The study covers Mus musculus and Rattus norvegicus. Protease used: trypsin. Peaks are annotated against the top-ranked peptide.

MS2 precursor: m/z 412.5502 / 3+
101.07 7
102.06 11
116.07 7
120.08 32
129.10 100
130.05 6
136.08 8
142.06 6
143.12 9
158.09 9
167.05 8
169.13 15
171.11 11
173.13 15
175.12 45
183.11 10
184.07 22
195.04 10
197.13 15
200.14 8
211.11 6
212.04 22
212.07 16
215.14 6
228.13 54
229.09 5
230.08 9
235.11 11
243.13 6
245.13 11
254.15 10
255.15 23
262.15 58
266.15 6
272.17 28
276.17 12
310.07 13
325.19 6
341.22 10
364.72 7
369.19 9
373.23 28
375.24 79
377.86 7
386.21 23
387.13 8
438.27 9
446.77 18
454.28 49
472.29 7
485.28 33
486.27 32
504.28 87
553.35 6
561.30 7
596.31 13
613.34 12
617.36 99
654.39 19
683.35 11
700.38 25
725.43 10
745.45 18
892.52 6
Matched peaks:
m/z 175.12: y1
m/z 262.15: y2
m/z 375.24: y3
m/z 504.28: y4
m/z 617.36: y5
m/z 745.45: y6
m/z 373.23: y6++
m/z 892.52: y7
m/z 446.77: y7++
m/z 561.30: y9++
m/z 229.09: b2
m/z 158.09: y1-NH3
m/z 245.13: y2-NH3
m/z 486.27: y4-H2O
m/z 364.72: y6-NH3++
m/z 212.07: b2-NH3
m/z 215.14: internal LE-CO
m/z 230.08: internal ND
m/z 243.13: internal LE
m/z 276.17: internal FK
m/z 102.06: imm(E)
m/z 120.08: imm(F)
Proposed peptide: NNDFKLELSR
Match confidence: 99%
Chemical formula: C53H86N16O18
Theoretical neutral mass: 1234.6306 Da
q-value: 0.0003
Looks chimeric with: LNIPVSQVNPR, 3+, precursor 412.91. Ions: b2 228.13, y2 272.17, b3 341.22, y3 386.21, b4 438.27, y4 485.28, y5 613.34, y6 700.38